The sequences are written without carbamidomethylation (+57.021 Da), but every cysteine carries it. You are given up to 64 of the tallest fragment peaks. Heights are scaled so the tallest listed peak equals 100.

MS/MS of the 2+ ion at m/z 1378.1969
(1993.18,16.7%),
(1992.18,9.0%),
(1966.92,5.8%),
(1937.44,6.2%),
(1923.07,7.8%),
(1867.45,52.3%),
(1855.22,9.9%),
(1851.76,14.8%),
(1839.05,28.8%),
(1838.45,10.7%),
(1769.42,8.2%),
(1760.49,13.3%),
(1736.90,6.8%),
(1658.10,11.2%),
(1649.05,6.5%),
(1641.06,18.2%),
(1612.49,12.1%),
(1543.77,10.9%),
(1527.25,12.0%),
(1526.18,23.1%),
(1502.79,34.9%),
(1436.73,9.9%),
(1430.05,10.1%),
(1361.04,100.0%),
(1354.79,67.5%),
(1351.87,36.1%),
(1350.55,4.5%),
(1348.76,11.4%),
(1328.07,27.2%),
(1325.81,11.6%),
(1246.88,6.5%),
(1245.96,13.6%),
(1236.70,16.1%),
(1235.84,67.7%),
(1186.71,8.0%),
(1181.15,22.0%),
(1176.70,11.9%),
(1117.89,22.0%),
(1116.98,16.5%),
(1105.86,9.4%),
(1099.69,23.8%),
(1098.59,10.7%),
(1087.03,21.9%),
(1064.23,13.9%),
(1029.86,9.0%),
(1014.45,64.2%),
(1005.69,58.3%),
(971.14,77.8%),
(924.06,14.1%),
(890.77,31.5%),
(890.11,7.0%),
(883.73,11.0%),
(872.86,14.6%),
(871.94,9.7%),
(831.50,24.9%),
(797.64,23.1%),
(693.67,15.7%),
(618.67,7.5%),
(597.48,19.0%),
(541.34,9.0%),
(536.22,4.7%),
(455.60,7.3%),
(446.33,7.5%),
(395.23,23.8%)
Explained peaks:
* 618.67 = y6
* 890.77 = y9 +GSQ
* 1116.98 = y11 +PE
* 1543.77 = y15
* 1014.45 = y20++
* 883.73 = b10
* 1923.07 = b20
* 1855.22 = y18-H2O
* 1992.18 = b21-H2O
* 1993.18 = b21-NH3
* 1099.69 = b12 or y11-NH3
Candidate: VLSSAASLPGSELPSSRPEGSQGGELSR 0.90
Molecular formula: C114H191N35O44 | Mass error: +0.3 ppm | Share of listed intensity explained: 16% | Cleavages seen: 7 of 27 | Observed mass: 2754.379 Da | Residues whose order the peaks leave open: V1-L8, P9-G10, S11-L13, P14-R17, P18-E19, S21-Q22, G23-R28

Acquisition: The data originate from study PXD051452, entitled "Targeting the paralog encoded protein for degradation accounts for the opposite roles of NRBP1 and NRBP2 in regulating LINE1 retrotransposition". The sample was prepared from Homo sapiens. CHAPS lysis, anti-NRBP1/2 or IgG immunoprecipitation on Protein G Dynabeads, 4–12% Bis-Tris gel, in-gel trypsin digestion; nanoLC C18 on LTQ Orbitrap XL (TOP5) or Orbitrap Elite (TOP25), data-dependent acquisition. Digestion: trypsin. Fragment masses are of low resolution, good to about 0.5 m/z.